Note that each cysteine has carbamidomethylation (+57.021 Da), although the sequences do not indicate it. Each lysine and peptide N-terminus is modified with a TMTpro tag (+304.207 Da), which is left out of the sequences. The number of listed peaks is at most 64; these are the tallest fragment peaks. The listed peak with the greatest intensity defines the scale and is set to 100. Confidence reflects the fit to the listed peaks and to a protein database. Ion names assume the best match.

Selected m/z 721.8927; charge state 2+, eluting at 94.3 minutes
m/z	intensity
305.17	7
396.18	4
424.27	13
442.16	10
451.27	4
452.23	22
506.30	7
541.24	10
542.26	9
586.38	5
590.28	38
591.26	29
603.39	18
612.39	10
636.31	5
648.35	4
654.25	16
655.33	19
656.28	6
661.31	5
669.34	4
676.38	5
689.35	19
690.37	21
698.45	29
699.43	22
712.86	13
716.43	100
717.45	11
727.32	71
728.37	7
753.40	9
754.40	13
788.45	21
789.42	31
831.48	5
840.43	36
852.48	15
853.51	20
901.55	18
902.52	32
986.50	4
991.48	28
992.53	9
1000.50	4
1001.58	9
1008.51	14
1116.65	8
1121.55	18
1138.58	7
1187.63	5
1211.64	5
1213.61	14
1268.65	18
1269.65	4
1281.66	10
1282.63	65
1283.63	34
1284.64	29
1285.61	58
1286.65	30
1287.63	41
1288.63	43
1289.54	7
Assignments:
506.30: y4
603.39: y5
716.43: y6
831.48: y7
991.48: y8
452.23: b1
612.39: b2
727.32: b3
840.43: b4
1008.51: b6
1121.55: b7
1268.65: b8
305.17: y2-NH3
586.38: y5-NH3
698.45: y6-H2O
424.27: a1
712.86: parent-H2O++
717.45: y6 13C
728.37: b3 13C
992.53: y8 13C
1269.65: b8 13C
Best candidate: FCDLPALFR (0.99)
Mods: only the fixed ones
Chemical formula: C61[13C]7H104N14[15N]2O16S
Calculated mass: 1441.7712 Da
Error: -0.3 ppm
Intensity explained: 37%
Bonds covered: 8 of 8
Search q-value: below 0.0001
Protein match: Kinase protein (KY5_6289, A0A291QIF5)
Organism: Streptomyces formicae
Order not shown by the fragments: none

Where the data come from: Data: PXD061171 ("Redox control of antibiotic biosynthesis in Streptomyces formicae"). The analysed material came from Streptomyces formicae. Sample conditions: material: whole-cell biomass; medium: SFM agar; time: 5 days growth. Enzyme used for proteolysis: trypsin. MS/MS on Orbitrap Eclipse, fragmentation by CID. Fragments were measured at unit resolution, so match them within 0.5 m/z.